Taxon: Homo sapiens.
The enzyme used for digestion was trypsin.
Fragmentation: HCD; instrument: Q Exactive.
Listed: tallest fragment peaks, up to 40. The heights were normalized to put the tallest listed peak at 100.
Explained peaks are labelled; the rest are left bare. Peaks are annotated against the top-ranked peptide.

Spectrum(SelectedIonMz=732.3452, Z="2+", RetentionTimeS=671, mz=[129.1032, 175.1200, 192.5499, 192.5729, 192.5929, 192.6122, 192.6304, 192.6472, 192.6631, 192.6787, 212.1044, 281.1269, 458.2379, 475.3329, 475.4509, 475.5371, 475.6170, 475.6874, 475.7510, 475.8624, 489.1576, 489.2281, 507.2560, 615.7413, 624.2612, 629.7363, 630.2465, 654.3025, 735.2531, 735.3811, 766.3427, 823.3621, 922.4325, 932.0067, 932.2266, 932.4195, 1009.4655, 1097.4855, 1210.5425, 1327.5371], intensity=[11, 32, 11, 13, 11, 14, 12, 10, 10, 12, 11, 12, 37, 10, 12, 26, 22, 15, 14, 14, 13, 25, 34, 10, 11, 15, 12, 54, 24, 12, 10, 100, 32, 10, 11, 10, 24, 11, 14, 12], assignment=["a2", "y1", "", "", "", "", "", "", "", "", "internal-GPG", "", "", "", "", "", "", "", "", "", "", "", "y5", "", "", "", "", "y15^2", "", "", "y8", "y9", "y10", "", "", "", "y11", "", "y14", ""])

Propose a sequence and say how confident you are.
VGPGGSSVGSGDASSSR
Chance of being right: 99%

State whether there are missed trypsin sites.
Missed sites: 0.